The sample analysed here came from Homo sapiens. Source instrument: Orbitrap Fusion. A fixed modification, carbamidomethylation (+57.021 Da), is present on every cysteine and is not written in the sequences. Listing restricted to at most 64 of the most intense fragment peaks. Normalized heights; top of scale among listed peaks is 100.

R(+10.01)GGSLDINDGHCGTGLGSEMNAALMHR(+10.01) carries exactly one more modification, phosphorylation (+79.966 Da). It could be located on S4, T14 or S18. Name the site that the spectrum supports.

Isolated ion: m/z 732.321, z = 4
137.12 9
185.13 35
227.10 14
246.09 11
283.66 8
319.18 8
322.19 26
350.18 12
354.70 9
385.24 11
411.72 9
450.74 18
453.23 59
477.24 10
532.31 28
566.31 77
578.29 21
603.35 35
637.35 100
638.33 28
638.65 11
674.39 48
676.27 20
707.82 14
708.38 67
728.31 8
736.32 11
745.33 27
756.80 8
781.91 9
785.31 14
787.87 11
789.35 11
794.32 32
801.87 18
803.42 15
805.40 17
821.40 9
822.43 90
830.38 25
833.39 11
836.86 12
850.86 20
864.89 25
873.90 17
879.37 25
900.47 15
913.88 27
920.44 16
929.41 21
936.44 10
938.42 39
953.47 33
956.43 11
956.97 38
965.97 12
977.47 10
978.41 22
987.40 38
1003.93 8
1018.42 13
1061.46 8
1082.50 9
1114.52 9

The modified site is S4, giving R(+10.01)GGS(+79.97)LDINDGHCGTGLGSEMNAALMHR(+10.01). Looking at b6 at 676.27 and b9 at 1018.42, the match is with S4, not with T14. Take b15++ at 794.32, b16++ at 850.86 and b17++ at 879.37: this evidence fits S4 and not S18.

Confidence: 0.99
Ion assignments: 185.13 is y1; 246.09 is int. MN; 283.66 is y4++; 319.18 is y5++; 322.19 is y2; 350.18 is b4-H3PO4; 354.70 is y6++; 411.72 is y7++; 453.23 is y3; 477.24 is y8++; 566.31 is y4; 578.29 is b6-H3PO4; 637.35 is y5; 676.27 is b6; 707.82 is precursor-H3PO4++++; 708.38 is y6; 745.33 is b15-H3PO4++; 756.80 is b14-H2O++; 785.31 is b15-H2O++; 789.35 is b7; 794.32 is b15++; 801.87 is b16-H3PO4++; 822.43 is y7; 830.38 is b17-H3PO4++; 850.86 is b16++; 873.90 is b18-H3PO4++; 879.37 is b17++; 913.88 is b18-H2O++; 920.44 is b9-H3PO4; 936.44 is y8-NH3; 938.42 is b19-H3PO4++; 953.47 is y8; 977.47 is b10-H3PO4; 978.41 is b19-H2O++; 987.40 is b19++; 1003.93 is b20-H3PO4++; 1018.42 is b9; 1082.50 is y9; 1114.52 is b11-H3PO4